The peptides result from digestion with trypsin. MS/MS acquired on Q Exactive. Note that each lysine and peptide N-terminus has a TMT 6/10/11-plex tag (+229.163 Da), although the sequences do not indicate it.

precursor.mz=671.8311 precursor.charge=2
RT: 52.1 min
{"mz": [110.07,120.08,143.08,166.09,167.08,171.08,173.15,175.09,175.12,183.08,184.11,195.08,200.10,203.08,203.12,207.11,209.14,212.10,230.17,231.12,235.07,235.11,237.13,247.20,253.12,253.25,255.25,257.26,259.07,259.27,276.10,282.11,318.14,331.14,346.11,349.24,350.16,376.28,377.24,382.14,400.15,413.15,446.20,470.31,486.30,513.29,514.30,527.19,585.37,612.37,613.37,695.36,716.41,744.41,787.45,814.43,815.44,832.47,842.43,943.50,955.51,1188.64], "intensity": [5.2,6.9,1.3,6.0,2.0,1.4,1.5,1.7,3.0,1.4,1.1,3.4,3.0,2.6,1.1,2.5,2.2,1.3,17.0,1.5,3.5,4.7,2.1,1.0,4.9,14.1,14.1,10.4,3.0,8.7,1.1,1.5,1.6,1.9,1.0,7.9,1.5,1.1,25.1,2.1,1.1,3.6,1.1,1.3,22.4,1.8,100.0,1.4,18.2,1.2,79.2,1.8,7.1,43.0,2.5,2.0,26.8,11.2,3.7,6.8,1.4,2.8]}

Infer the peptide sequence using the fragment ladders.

The precursor m/z of 671.8311 at charge 2+ translates to a neutral mass of 1341.648 Da.

The y ladder begins at 19.018 (water plus a proton) and is read from the C-terminus:
y1 166.09: +147.07 = F
y2 253.12: +87.03 = S
y3 400.15: +147.03 = M(+15.99)
Whole peptide (MH+) minus the last y ion: 942.50 = a gap, left open

b series, read from the N-terminus, starting from a proton (1.007):
b1 377.24: +376.23 = F with the terminal +229.16
b2 514.30: +137.06 = H
b3 613.37: +99.07 = V
b4 744.41: +131.04 = M
b5 815.44: +71.03 = A
b6 943.50: +128.06 = Q
Difference between MH+ less water and the last b ion: 381.14 = a gap, left open

The peptide FHVMAQM(ox)SF is the match, with a theoretical mass of 1341.641 Da.

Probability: 99%
Fragment assignments:
mz,ion
166.09,y1
253.12,y2
400.15,y3
377.24,b1
514.30,b2
613.37,b3
744.41,b4
815.44,b5
943.50,b6
235.11,y2-H2O
382.14,y3-H2O
349.24,a1
486.30,a2
585.37,a3
716.41,a4
787.45,a5
175.09,int MA-CO
200.10,int AQ
203.08,int MA
203.12,int VM-CO
209.14,int HV-CO
231.12,int VM
235.07,int M(ox)S
237.13,int HV
276.10,int QM(ox)
331.14,int MAQ
110.07,immonium H
120.08,immonium F
230.17,intact tag